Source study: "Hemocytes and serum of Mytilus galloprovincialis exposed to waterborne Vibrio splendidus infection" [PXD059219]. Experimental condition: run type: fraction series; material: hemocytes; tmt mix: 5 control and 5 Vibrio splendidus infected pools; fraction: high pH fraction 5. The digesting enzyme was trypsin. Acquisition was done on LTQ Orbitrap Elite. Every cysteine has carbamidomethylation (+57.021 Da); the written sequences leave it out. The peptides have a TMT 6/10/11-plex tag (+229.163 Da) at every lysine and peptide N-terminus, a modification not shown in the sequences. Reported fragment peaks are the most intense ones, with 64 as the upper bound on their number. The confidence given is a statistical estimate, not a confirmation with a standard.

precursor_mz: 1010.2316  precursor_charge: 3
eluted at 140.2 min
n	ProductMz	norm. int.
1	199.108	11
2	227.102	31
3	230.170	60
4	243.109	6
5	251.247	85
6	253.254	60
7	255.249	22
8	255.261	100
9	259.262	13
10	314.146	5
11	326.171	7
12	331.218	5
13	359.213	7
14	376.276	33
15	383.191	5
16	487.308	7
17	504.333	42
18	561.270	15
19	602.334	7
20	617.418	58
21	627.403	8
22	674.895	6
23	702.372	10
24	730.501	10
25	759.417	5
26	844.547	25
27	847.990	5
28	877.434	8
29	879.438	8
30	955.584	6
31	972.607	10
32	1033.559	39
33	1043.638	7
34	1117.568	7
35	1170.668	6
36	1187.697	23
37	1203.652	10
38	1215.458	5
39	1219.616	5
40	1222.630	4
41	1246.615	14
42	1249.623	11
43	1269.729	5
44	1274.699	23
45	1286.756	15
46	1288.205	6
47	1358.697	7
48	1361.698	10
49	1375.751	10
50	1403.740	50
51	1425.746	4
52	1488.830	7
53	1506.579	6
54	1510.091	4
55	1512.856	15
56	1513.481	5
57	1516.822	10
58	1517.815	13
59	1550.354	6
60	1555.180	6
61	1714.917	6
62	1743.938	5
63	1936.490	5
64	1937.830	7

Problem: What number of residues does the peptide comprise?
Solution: Length: 22 residues.

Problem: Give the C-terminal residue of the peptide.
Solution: The residue is lysine (K).

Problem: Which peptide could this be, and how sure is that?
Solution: {"ESDKDIGAELPEVGSAQNILQK": "secure"}

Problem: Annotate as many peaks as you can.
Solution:
- internal PE-CO, 199.108
- internal PE, 227.102
- whole tag, 230.170
- internal QN, 243.109
- internal AQN, 314.146
- internal PEV, 326.171
- a1, 331.218
- b1, 359.213
- y1, 376.276
- internal PEVG, 383.191
- y2-NH3, 487.308
- y2, 504.333
- b3, 561.270
- b7 2+, 602.334
- y3, 617.418
- b9 2+, 702.372
- y4, 730.501
- y5, 844.547
- y6-NH3, 955.584
- y6, 972.607
- b5, 1033.559
- y7, 1043.638
- y9-NH3, 1170.668
- y9, 1187.697
- b7, 1203.652
- y10-NH3, 1269.729
- b8, 1274.699
- y10, 1286.756
- a9, 1375.751
- b9, 1403.740
- a10, 1488.830
- y12, 1512.856
- b10, 1516.822
- b10 iso1, 1517.815

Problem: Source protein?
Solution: LIM zinc-binding domain-containing protein (MGAL_10B005440, A0A8B6GV25), residues 88 to 109.

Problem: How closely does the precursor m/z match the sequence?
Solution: Referenced to the computed m/z of 1010.2305, the error is +1.1 ppm.